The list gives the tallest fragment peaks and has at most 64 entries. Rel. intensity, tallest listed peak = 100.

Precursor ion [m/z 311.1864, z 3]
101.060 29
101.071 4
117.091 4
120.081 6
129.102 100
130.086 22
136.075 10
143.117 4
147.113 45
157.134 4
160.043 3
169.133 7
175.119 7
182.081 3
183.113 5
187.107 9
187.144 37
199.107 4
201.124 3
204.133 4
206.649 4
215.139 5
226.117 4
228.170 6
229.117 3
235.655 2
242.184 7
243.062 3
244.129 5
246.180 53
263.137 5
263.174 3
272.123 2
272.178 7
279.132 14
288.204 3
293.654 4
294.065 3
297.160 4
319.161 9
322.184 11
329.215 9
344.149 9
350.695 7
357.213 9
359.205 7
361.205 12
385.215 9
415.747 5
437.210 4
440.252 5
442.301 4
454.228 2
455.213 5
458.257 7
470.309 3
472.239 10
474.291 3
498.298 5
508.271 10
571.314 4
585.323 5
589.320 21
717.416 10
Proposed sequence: TLKDIDVK
Chance of being right: 0.99
PTMs: none | Molecular formula: C41H74N10O14 | Precursor error: -1.3 ppm | Protein: Phosphoglycerate kinase (pgk, P40924) | Position in protein: 5-12 | Organism: Bacillus subtilis | Residues whose order the peaks leave open: none
Peak annotations:
| m/z | ion |
|---|---|
| 129.102 | y_1-H2O |
| 246.180 | y_2 |
| 147.113 | y_1 |
| 187.144 | a_2 |
| 130.086 | y_1-NH3 |
| 589.320 | y_5 |
| 361.205 | y_3 |
| 472.239 | internal KDID |
| 717.416 | y_6 |
| 357.213 | internal LKD |
| 359.205 | y_6^2 |
| 458.257 | b_4 |
| 350.695 | y_6-NH3^2 |
| 228.170 | y_2-H2O |
| 215.139 | b_2 |
| 415.747 | y_7^2 |
| 440.252 | b_4-H2O |
| 571.314 | y_5-H2O |
| 474.291 | y_4 |

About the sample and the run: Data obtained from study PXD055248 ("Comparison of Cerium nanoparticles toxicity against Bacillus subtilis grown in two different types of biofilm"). Organism(s): Bacillus subtilis. Sample conditions: strain: NCIB3610. The sample was digested using trypsin. The measurements were made on Q Exactive.